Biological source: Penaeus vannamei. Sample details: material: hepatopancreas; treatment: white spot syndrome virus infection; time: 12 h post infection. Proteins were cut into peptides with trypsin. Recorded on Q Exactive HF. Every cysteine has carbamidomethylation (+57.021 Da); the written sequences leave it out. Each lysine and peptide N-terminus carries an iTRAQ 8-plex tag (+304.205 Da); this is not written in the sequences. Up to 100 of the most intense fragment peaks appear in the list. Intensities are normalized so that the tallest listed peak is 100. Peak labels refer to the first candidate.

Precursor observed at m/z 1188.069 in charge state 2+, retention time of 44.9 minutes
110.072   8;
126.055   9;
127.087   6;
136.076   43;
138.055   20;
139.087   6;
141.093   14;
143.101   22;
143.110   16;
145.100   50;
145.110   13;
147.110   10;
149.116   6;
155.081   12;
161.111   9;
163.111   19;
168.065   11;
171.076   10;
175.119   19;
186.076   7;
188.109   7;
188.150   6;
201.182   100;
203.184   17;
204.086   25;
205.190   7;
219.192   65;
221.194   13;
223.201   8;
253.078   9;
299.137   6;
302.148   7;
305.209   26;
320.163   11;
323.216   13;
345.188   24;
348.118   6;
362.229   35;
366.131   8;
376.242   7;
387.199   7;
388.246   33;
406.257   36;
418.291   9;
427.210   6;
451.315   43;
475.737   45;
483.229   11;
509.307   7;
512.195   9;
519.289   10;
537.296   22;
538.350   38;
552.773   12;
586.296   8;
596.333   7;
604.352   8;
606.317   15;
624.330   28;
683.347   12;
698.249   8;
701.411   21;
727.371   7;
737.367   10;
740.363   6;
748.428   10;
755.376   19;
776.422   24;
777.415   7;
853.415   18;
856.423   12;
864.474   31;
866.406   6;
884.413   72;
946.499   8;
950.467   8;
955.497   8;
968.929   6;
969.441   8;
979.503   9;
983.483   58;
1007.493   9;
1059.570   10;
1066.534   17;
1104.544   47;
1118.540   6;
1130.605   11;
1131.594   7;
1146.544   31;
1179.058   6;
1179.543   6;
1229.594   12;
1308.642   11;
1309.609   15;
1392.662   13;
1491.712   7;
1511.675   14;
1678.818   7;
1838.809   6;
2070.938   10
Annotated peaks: 451.315 [y(1) +K], 538.350 [y(2) +S], 701.411 [y(3) +Y], 864.474 [y(4) +Y], 979.503 [y(5) +D], 1066.534 [y(6) +S], 1229.594 [y(7) +Y], 1392.662 [y(8) +Y], 1491.712 [y(9) +V], 406.257 [b(1) +T], 537.296 [b(2) +M], 624.330 [b(3) +S], 755.376 [b(4) +M], 884.413 [b(5) +E], 983.483 [b(6) +V], 1146.544 [b(7) +Y], 1309.609 [b(8) +Y], 1511.675 [b(10) +SD], 519.289 [b(2)-18], 606.317 [b(3)-18], 737.367 [b(4)-18], 866.406 [b(5)-18], 509.307 [a(2)], 596.333 [a(3)], 727.371 [a(4)], 856.423 [a(5)], 1179.058 [p-18^2], 1179.543 [p-17^2], 348.118 [int(YSD-18)], 366.131 [int(YSD)], 136.076 [immonium Y], 305.209 [cleaved tag]
Possible peptides:
1. TMSMEVYYSDYYSK | 0.99
Chemical formula: C93[13C]14H159N21[15N]2O33S2 | Theoretical neutral mass: 2374.1322 Da | Matched intensity: 39% | Source protein: protein-glutamine gamma-glutamyltransferase (A8QL63) | Protein positions: 613-626 | Taxon: Penaeus vannamei | Neutral mass: 2374.123 Da | Stretches of unproven order: none